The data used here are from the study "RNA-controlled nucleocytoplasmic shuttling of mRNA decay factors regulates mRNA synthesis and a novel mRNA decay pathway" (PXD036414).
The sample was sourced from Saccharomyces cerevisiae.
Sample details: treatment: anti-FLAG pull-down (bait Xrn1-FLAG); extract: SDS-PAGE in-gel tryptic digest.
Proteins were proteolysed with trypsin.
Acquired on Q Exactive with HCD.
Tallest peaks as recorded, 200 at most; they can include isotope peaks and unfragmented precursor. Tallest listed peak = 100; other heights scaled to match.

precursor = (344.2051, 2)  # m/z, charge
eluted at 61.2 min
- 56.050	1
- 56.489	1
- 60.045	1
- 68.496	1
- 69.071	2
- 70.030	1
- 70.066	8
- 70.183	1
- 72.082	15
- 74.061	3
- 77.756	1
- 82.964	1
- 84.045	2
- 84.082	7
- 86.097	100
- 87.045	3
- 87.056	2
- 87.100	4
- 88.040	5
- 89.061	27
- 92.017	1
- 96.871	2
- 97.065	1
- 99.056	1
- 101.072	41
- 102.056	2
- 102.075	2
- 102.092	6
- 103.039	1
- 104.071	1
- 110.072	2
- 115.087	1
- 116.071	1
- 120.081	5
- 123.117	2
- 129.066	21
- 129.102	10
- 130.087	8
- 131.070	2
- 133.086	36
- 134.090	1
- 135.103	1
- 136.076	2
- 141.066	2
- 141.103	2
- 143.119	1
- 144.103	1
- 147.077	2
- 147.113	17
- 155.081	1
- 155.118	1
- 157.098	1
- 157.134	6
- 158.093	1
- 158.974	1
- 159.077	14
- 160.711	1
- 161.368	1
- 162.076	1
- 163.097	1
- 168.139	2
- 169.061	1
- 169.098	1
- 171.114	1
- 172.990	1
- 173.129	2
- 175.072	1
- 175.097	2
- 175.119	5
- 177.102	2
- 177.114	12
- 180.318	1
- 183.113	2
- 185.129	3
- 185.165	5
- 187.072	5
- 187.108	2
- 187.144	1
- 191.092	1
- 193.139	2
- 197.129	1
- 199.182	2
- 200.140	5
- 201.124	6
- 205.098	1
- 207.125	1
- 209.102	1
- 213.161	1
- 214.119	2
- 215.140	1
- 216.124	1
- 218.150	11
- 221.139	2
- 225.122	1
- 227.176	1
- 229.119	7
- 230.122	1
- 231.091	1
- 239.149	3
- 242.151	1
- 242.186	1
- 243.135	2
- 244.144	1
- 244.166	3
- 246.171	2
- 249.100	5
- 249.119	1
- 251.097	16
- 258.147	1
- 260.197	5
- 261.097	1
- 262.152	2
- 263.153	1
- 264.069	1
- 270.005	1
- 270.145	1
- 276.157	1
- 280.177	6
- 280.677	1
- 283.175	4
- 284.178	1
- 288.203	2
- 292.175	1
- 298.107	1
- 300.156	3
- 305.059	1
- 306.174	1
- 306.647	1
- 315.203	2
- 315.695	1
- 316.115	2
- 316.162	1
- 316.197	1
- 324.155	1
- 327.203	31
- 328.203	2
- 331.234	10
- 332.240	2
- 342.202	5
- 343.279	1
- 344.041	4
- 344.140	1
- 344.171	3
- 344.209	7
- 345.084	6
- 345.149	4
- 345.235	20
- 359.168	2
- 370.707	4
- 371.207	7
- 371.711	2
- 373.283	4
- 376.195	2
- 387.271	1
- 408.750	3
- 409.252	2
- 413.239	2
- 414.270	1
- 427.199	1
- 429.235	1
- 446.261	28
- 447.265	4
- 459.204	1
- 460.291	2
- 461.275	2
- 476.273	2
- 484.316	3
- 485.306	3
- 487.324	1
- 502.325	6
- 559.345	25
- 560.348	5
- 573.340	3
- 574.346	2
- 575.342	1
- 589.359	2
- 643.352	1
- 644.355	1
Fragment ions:
ion	m/z
y1 +K	147.113
y2 +A	218.150
y3 +L	331.234
y4 +D	446.261
y5 +I	559.345
y5++	280.177
y6++ +A	315.695
b2 +GA	129.066
b3 +I	242.151
y1-H2O	129.102
y1-NH3	130.087
y2-H2O	200.140
y2-NH3	201.124
y4-NH3	429.235
a2	101.072
precursor++	344.209
int(AI-CO)	157.134
int(AI)	185.129
int(ID)	229.119
int(AID)	300.156
int(IDL)	342.202
int(AIDL)	413.239
imm(K-NH3)	84.082
imm(L/I)	86.097
imm(D)	88.040
imm(L/I) M+1	87.100
a2 M+1	102.075
int(ID) M+1	230.122
y5++ M+1	280.677
y6++ M+1	316.197
y3 M+1	332.240
y4 M+1	447.265
y5 M+1	560.348
Potential peptides:
- GAIDLAK	0.99
Mods: none
Theoretical neutral mass: 686.3963 Da
Intensity explained: 46%
Backbone bonds with an ion: 6 of 6
Taxon: Saccharomyces cerevisiae
Precursor neutral mass: 686.396 Da